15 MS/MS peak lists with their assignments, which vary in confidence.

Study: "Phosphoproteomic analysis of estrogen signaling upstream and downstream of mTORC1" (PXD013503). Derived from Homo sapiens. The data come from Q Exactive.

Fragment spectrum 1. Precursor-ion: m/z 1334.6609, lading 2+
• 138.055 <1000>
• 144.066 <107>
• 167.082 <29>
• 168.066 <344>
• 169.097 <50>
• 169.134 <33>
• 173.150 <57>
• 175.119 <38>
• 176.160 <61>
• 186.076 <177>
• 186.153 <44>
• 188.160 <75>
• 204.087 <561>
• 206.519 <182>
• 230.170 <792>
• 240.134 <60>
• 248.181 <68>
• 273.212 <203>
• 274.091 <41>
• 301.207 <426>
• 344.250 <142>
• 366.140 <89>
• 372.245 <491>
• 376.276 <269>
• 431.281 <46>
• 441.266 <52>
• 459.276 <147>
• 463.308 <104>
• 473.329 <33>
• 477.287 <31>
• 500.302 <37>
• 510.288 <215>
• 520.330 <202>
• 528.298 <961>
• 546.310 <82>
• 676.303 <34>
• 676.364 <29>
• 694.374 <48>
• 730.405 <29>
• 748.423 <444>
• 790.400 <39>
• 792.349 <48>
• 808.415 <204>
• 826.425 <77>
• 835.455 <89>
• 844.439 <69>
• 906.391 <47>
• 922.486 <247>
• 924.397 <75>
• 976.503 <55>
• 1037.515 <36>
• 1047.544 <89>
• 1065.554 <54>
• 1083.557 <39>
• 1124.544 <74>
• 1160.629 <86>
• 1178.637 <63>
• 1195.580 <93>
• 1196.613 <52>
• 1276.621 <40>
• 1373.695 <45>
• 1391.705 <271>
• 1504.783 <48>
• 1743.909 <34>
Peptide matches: no confident match
Precursor neutral mass: 2667.307 Da

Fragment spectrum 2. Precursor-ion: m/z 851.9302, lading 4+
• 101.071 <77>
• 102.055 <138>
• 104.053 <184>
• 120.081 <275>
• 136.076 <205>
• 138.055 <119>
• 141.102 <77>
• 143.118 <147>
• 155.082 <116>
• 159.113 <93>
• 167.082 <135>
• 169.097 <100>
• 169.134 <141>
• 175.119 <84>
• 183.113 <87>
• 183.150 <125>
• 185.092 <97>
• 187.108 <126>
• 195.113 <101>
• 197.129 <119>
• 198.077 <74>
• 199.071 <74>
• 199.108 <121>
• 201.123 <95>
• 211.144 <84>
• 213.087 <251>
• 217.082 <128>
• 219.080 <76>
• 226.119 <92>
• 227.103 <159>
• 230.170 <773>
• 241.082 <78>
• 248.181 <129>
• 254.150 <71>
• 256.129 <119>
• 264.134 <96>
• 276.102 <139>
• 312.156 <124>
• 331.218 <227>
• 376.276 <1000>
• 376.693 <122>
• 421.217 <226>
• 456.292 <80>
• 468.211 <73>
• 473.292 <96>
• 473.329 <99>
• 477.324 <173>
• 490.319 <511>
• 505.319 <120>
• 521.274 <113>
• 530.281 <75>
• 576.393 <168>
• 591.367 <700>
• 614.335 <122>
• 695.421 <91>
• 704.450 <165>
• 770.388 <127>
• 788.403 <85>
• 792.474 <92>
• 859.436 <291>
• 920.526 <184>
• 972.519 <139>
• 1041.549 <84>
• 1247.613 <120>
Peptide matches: no reliable match
Precursor neutral mass: 3403.692 Da

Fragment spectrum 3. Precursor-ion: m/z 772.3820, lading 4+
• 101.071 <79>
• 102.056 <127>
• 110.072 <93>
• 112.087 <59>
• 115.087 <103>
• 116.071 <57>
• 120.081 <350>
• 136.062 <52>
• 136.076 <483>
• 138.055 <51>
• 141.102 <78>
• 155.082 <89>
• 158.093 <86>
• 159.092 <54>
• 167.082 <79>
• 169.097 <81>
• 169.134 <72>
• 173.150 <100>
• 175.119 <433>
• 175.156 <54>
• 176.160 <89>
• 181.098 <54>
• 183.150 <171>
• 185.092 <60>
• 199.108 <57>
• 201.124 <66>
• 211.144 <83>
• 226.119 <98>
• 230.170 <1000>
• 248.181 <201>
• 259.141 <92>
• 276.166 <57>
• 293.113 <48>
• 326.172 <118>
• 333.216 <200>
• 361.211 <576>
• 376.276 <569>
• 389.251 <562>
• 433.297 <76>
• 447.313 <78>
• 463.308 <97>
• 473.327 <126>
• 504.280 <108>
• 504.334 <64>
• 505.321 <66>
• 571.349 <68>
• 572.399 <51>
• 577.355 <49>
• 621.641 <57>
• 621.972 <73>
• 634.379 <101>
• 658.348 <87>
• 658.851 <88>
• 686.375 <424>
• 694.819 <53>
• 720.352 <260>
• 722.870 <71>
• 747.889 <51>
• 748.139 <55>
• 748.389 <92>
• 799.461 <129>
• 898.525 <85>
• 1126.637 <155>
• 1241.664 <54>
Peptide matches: {"[+229.1629]-MPIDLVIDDREGGS[+79.9663]K[+229.1629]SDSEDITR": "50%", "[+229.1629]-MPIDLVIDDREGGSK[+229.1629]S[+79.9663]DSEDITR": "45%"}
The peaks do not settle the modification site.
Organism: Homo sapiens | Precursor neutral mass: 3085.499 Da
Ions assigned (best match):
m/z 102.056: imm(E)
m/z 112.087: imm(R-NH3)
m/z 158.093: y1-NH3
m/z 175.119: y1
m/z 230.170: cleaved tag
m/z 259.141: y2-NH3
m/z 276.166: y2
m/z 326.172: int. PID
m/z 333.216: a1
m/z 361.211: b1
m/z 389.251: y3
m/z 504.280: y4
m/z 571.349: b3
m/z 686.375: b4
m/z 720.352: y6
m/z 747.889: parent-H3PO4++++
m/z 748.139: parent-H3PO4++++ isotope
m/z 748.389: parent-H3PO4++++ 2nd isotope
m/z 799.461: b5
m/z 898.525: b6
m/z 1126.637: b8
m/z 1241.664: b9

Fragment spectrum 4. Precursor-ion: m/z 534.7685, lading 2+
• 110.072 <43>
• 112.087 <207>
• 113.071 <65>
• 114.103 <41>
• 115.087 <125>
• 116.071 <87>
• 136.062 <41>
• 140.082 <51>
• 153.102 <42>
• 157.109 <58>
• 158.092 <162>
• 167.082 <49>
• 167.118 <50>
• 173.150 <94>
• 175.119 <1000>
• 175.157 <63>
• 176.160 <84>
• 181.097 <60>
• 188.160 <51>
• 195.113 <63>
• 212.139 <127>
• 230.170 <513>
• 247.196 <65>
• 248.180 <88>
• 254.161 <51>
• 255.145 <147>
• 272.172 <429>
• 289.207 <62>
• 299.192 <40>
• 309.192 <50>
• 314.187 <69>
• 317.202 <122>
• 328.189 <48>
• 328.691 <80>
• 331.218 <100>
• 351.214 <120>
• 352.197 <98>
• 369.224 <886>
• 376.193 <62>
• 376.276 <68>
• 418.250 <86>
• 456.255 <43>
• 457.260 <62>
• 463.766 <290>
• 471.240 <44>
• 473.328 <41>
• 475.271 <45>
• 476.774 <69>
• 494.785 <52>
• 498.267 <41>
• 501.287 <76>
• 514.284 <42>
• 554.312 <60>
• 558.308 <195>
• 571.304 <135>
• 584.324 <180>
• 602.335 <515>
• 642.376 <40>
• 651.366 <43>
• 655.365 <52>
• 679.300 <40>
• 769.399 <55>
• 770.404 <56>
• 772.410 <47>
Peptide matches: {"[+229.1629]-STTT[+79.9663]PPR": "65%", "[+229.1629]-STT[+79.9663]TPPR": "25%", "[+229.1629]-ST[+79.9663]TTPPR": "10%"}
The peaks do not settle the modification site.
Organism: Homo sapiens | Precursor neutral mass: 1067.522 Da
Ions assigned (best match):
m/z 112.087: imm(R-NH3)
m/z 157.109: y1-H2O
m/z 158.092: y1-NH3
m/z 167.118: int. PP-CO
m/z 175.119: y1
m/z 195.113: int. PP
m/z 230.170: cleaved tag
m/z 254.161: y2-H2O
m/z 255.145: y2-NH3
m/z 272.172: y2
m/z 289.207: a1
m/z 317.202: b1
m/z 351.214: y3-H2O
m/z 352.197: y3-NH3
m/z 369.224: y3
m/z 418.250: b2
m/z 501.287: b3-H2O
m/z 602.335: b4-H3PO4

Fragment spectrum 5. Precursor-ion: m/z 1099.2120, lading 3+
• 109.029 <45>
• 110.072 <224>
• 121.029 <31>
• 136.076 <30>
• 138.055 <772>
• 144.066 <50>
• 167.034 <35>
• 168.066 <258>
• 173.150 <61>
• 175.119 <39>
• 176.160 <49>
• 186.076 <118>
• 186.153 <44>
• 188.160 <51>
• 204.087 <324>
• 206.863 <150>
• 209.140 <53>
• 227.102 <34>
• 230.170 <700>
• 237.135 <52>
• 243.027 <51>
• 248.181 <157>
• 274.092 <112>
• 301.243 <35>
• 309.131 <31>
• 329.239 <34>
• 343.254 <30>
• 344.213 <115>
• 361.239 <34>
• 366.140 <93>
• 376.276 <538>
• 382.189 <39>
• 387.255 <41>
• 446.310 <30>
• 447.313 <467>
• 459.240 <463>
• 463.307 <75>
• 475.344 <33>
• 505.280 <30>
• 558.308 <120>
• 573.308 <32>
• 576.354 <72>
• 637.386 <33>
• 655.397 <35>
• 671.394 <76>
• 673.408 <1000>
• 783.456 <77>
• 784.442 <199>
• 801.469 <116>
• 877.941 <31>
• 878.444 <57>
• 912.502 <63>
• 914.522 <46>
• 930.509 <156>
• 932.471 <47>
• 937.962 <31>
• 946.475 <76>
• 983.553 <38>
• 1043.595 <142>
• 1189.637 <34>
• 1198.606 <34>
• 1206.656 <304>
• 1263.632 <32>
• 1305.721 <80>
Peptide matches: {"[+229.1629]-NDVLSRS[+79.9663]NVC[+57.0215]INGNHVYLEQPEAK[+229.1629] isolated at M+1": "75%", "[+229.1629]-NDVLS[+79.9663]RSNVC[+57.0215]INGNHVYLEQPEAK[+229.1629] isolated at M+1": "15%", "[+229.1629]-NDVLSRS[+79.9663]NVC[+57.0215]IN[+0.9840]GNHVYLEQPEAK[+229.1629]": "5%"}
Organism: Homo sapiens | Precursor neutral mass: 3294.614 Da (M+1 peak)
Ions assigned (best match):
m/z 110.072: imm(H)
m/z 136.076: imm(Y)
m/z 209.140: int. HV-CO
m/z 227.102: int. PE
m/z 230.170: cleaved tag
m/z 237.135: int. HV
m/z 309.131: int. GNH
m/z 344.213: b1
m/z 376.276: y1
m/z 447.313: y2
m/z 459.240: b2
m/z 558.308: b3
m/z 576.354: y3
m/z 655.397: y4-H2O
m/z 671.394: b4
m/z 673.408: y4
m/z 783.456: y5-H2O
m/z 784.442: y5-NH3
m/z 801.469: y5
m/z 877.941: b14-H3PO4++
m/z 878.444: b14-H3PO4++ isotope
m/z 912.502: y6-H2O
m/z 914.522: b6
m/z 930.509: y6
m/z 946.475: b15-H3PO4++
m/z 983.553: b7-H3PO4
m/z 1043.595: y7
m/z 1189.637: y8-NH3
m/z 1198.606: b19-H3PO4++
m/z 1206.656: y8
m/z 1263.632: y20-H3PO4++
m/z 1305.721: y9

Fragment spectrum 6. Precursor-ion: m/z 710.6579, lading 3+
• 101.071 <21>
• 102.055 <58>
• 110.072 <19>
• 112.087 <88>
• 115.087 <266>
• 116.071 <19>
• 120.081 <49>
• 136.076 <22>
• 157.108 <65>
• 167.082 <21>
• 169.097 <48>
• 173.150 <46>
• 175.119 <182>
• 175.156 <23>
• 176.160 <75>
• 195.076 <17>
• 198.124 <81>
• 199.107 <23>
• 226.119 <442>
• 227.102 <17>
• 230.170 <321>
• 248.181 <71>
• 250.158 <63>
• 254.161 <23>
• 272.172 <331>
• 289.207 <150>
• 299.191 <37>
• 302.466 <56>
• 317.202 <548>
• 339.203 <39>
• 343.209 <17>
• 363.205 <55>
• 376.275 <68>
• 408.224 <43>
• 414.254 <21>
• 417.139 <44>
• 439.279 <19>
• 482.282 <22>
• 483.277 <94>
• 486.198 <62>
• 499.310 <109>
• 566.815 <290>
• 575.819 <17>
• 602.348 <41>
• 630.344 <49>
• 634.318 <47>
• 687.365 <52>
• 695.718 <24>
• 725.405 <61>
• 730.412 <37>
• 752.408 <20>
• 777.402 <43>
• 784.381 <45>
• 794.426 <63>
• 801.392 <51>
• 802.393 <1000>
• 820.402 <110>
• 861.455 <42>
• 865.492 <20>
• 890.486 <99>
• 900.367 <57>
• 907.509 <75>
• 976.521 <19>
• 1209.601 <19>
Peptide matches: {"[+229.1629]-SPS[+79.9663]FGDPQLS[+79.9663]PEARPR": "95%"}
Precursor neutral mass: 2128.952 Da
Ions assigned:
m/z 101.071: imm(Q)
m/z 102.055: imm(E)
m/z 112.087: imm(R-NH3)
m/z 120.081: imm(F)
m/z 157.108: y1-H2O
m/z 175.119: y1
m/z 198.124: int. PQ-CO
m/z 199.107: int. PE-CO
m/z 226.119: int. PQ
m/z 227.102: int. PE
m/z 230.170: cleaved tag
m/z 250.158: y4++
m/z 254.161: y2-H2O
m/z 272.172: y2
m/z 289.207: a1
m/z 317.202: b1
m/z 339.203: int. PQL
m/z 363.205: y6++
m/z 414.254: b2
m/z 482.282: y4-NH3
m/z 483.277: b3-H3PO4
m/z 499.310: y4
m/z 566.815: y10-H3PO4++
m/z 630.344: b4-H3PO4
m/z 687.365: b5-H3PO4
m/z 725.405: y6
m/z 794.426: y7-H3PO4
m/z 802.393: b6-H3PO4
m/z 900.367: b6
m/z 907.509: y8-H3PO4

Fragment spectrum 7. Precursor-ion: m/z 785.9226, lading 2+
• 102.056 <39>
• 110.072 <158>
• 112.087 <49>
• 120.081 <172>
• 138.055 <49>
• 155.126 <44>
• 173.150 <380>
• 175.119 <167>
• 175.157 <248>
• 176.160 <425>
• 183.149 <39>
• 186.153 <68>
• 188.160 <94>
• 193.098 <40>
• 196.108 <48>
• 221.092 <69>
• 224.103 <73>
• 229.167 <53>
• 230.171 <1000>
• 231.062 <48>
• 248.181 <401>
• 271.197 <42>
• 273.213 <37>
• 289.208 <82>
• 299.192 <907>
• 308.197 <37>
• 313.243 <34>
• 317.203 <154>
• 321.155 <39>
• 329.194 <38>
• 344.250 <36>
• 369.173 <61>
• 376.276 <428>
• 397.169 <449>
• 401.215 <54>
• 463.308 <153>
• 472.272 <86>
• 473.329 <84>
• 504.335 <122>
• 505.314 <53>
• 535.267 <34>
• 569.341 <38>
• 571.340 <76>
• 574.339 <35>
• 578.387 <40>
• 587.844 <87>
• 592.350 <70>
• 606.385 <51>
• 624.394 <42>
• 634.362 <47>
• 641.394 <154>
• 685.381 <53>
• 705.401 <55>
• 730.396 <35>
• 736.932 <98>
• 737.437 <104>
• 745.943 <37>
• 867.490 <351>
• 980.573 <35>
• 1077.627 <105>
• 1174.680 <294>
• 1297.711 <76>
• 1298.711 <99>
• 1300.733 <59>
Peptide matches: {"[+229.1629]-S[+79.9663]PPLPEHQK[+229.1629]": "99%"}
Organism: Homo sapiens | Precursor neutral mass: 1569.831 Da
Ions assigned:
m/z 102.056: imm(E)
m/z 110.072: imm(H)
m/z 230.171: cleaved tag
m/z 308.197: int. PPL
m/z 369.173: a1
m/z 376.276: y1
m/z 397.169: b1
m/z 504.335: y2
m/z 587.844: y8++
m/z 606.385: b4-H3PO4
m/z 641.394: y3
m/z 736.932: parent-H3PO4++
m/z 737.437: parent-H3PO4++ isotope
m/z 867.490: y5
m/z 980.573: y6
m/z 1077.627: y7
m/z 1174.680: y8

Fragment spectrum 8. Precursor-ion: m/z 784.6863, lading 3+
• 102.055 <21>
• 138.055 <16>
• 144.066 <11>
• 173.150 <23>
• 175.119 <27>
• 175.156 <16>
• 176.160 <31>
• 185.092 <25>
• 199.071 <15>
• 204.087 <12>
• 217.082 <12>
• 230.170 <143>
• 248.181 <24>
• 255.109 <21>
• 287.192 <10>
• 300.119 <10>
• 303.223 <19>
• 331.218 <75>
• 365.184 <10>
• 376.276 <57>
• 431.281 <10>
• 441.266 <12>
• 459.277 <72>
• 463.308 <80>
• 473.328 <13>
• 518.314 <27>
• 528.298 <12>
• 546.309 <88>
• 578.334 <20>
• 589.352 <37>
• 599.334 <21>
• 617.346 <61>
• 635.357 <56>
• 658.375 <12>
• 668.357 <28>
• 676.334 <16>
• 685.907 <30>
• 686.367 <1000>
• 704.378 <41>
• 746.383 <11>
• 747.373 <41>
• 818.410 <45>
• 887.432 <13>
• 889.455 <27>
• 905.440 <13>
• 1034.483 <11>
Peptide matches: unknown
Precursor neutral mass: 2351.037 Da

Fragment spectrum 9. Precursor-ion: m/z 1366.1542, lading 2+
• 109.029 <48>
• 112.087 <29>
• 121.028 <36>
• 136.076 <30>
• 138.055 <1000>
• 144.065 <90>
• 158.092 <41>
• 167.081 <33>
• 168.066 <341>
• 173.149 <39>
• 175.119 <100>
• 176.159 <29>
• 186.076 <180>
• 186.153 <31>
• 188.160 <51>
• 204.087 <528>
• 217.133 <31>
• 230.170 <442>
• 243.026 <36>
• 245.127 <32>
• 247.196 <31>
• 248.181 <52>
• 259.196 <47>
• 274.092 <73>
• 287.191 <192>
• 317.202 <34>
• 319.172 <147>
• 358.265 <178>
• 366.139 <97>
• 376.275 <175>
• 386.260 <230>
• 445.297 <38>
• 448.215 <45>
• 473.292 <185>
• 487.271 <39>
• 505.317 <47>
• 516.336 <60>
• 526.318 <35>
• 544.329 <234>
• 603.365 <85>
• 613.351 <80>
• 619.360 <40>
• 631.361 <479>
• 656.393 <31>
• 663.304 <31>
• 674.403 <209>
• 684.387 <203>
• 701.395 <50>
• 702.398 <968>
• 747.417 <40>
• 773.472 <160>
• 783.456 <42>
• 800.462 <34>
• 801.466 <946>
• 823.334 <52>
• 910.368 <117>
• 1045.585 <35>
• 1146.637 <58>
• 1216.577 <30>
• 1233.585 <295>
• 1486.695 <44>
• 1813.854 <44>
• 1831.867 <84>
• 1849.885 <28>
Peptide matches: not identified
Precursor neutral mass: 2730.294 Da

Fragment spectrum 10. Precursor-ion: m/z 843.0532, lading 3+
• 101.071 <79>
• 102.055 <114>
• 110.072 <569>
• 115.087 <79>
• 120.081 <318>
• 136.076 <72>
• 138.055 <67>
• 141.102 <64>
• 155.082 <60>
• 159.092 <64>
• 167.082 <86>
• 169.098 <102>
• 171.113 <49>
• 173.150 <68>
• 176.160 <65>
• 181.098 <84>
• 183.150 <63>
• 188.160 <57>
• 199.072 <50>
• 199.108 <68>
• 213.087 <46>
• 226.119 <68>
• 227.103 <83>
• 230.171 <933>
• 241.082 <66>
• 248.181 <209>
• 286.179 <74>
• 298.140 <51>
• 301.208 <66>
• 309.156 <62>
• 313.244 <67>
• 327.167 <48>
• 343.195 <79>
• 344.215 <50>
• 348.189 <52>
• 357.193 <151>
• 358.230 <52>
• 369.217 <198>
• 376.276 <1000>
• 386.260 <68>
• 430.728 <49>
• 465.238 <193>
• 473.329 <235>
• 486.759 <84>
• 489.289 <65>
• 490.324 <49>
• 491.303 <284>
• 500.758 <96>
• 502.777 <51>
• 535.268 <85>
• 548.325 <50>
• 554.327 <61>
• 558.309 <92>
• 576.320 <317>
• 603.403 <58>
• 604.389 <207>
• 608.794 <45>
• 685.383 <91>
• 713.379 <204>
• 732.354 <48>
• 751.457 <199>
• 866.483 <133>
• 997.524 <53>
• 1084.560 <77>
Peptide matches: {"[+229.1629]-ATSSHFS[+79.9663]ASEESMDFLDK[+229.1629]": "98%"}
Organism: Homo sapiens | Precursor neutral mass: 2526.138 Da
Ions assigned:
m/z 102.055: imm(E)
m/z 110.072: imm(H)
m/z 120.081: imm(F)
m/z 230.171: cleaved tag
m/z 301.208: b1
m/z 348.189: b5-H2O++
m/z 357.193: b5++
m/z 376.276: y1
m/z 430.728: b6++
m/z 465.238: b7-H3PO4++
m/z 489.289: b3
m/z 491.303: y2
m/z 500.758: b8-H3PO4++
m/z 548.325: a4
m/z 558.309: b4-H2O
m/z 576.320: b4
m/z 604.389: y3
m/z 608.794: b10-H3PO4++
m/z 685.383: a5
m/z 713.379: b5
m/z 751.457: y4
m/z 866.483: y5
m/z 997.524: y6
m/z 1084.560: y7

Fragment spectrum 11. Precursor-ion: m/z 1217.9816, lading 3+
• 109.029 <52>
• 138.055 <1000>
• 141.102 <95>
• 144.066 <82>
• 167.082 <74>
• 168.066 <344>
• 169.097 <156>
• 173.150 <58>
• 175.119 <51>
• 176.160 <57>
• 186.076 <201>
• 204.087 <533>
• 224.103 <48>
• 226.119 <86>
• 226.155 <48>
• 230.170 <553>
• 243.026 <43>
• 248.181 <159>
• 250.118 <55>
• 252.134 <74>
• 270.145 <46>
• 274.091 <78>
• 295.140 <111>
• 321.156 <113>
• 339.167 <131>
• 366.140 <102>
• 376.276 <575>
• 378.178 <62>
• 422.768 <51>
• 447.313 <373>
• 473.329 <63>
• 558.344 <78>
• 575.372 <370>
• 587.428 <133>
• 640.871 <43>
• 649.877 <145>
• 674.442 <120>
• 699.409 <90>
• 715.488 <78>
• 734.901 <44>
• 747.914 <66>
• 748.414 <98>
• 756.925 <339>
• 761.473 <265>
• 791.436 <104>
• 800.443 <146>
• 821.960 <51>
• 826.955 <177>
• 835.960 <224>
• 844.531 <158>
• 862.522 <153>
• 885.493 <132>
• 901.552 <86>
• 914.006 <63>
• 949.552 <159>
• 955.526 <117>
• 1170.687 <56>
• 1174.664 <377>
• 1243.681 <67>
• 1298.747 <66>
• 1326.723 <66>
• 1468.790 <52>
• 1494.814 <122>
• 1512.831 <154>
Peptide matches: none found
Precursor neutral mass: 3650.923 Da

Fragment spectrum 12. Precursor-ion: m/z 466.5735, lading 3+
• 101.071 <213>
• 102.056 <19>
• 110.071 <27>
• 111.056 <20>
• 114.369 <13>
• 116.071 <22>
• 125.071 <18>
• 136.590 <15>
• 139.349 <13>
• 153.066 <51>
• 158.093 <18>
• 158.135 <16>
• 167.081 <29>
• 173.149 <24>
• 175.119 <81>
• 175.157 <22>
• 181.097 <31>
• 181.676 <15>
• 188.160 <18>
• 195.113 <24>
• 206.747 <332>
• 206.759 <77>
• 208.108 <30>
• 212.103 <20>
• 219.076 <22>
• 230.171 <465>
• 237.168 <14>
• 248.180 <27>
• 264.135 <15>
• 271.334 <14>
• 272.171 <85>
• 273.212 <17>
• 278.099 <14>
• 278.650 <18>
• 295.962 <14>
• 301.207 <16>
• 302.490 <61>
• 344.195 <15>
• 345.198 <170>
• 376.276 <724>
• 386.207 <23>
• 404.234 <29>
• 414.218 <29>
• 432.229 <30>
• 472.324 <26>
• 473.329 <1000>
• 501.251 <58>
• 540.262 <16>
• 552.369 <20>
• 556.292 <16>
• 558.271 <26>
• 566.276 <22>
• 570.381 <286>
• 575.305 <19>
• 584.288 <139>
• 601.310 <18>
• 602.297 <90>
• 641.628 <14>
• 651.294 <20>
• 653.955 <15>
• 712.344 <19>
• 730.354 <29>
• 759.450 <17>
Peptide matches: {"[+229.1629]-DSS[+79.9663]TQPPK[+229.1629]": "55%", "[+229.1629]-DSST[+79.9663]QPPK[+229.1629]": "25%", "[+229.1629]-DS[+79.9663]STQPPK[+229.1629]": "15%"}
The peaks do not settle the modification site.
Organism: Homo sapiens | Precursor neutral mass: 1396.699 Da
Ions assigned (best match):
m/z 101.071: imm(Q)
m/z 195.113: int. PP
m/z 230.171: cleaved tag
m/z 237.168: y2++
m/z 345.198: b1
m/z 376.276: y1
m/z 404.234: a2
m/z 414.218: b2-H2O
m/z 432.229: b2
m/z 473.329: y2
m/z 501.251: b3-H3PO4
m/z 552.369: y3-H2O
m/z 570.381: y3
m/z 602.297: b4-H3PO4
m/z 730.354: b5-H3PO4

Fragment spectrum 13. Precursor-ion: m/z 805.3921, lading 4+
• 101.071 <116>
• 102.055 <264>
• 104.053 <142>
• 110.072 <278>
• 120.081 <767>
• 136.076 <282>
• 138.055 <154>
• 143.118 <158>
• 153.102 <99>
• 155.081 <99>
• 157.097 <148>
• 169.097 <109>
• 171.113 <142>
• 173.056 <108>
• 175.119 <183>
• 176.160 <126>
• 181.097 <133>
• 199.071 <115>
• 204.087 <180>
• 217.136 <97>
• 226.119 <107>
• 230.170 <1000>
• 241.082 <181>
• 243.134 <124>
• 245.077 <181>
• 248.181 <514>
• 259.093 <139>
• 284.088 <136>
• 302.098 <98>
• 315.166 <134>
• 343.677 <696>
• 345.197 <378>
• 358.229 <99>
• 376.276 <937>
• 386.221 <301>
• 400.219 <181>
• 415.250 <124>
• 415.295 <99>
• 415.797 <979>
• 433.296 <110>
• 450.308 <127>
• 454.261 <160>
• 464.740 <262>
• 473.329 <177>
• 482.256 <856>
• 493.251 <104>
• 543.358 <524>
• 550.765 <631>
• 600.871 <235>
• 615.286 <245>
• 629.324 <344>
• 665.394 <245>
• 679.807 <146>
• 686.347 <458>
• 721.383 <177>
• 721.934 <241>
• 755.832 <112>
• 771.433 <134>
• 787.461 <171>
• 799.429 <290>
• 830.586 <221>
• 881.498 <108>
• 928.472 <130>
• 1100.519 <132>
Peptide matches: no reliable match
Precursor neutral mass: 3217.539 Da

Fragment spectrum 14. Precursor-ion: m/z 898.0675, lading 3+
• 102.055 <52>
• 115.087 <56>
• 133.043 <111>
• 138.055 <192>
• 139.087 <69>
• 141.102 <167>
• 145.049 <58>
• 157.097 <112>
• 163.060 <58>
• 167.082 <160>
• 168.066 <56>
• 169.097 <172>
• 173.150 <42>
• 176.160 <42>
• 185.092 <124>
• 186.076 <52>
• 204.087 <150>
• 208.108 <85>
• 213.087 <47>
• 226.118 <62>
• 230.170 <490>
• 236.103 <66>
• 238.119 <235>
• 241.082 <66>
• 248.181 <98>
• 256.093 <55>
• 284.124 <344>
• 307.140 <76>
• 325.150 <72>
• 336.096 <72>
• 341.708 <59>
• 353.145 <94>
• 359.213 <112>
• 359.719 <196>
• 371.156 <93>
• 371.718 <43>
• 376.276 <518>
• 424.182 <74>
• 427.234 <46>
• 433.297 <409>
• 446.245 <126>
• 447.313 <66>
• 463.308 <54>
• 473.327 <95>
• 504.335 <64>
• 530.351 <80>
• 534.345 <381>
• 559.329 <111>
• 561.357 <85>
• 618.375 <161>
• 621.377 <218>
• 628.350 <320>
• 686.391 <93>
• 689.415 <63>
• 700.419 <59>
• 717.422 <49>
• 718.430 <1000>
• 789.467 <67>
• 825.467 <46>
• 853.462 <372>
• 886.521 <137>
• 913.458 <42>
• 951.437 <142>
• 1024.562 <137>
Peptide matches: {"[+229.1629]-ESIS[+79.9663]PQPADSAC[+57.0215]SS[+79.9663]PAPSTGK[+229.1629]": "55%", "[+229.1629]-ESIS[+79.9663]PQPADS[+79.9663]AC[+57.0215]SSPAPSTGK[+229.1629]": "25%", "[+229.1629]-ESIS[+79.9663]PQPADSAC[+57.0215]S[+79.9663]SPAPSTGK[+229.1629]": "15%"}
The peaks do not settle the modification site.
Organism: Homo sapiens | Precursor neutral mass: 2691.181 Da
Ions assigned (best match):
m/z 102.055: imm(E)
m/z 133.043: imm(C(cam))
m/z 141.102: int. PA-CO
m/z 157.097: int. PS-CO
m/z 167.082: int. PS-H2O
m/z 169.097: int. PA
m/z 185.092: int. PS
m/z 226.118: int. PQ
m/z 230.170: cleaved tag
m/z 284.124: int. PAD
m/z 336.096: int. S[+79.9663]PA
m/z 359.213: b1
m/z 359.719: y5++
m/z 371.156: int. PADS
m/z 376.276: y1
m/z 433.297: y2
m/z 446.245: b2
m/z 534.345: y3
m/z 559.329: b3
m/z 621.377: y4
m/z 628.350: b4-H3PO4
m/z 700.419: y5-H2O
m/z 718.430: y5
m/z 789.467: y6
m/z 853.462: b6-H3PO4
m/z 886.521: y7
m/z 951.437: b6

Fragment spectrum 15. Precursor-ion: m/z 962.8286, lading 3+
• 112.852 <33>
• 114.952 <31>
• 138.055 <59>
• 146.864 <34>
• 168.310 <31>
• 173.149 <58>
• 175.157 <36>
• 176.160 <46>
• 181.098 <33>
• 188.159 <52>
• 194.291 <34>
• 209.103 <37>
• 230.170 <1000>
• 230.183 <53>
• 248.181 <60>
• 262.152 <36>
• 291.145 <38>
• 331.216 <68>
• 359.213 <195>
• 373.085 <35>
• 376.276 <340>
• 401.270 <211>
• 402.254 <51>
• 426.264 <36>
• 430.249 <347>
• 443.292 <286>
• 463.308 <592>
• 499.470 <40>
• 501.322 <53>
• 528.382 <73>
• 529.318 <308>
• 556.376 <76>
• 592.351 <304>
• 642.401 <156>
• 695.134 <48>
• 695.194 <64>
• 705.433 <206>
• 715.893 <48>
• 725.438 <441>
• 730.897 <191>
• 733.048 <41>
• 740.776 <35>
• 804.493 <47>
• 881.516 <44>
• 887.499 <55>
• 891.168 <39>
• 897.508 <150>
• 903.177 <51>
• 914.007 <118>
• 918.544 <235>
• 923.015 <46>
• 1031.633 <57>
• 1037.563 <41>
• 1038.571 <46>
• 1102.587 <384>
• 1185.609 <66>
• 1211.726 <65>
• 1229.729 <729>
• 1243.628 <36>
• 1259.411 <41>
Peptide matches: not identified
Precursor neutral mass: 2885.464 Da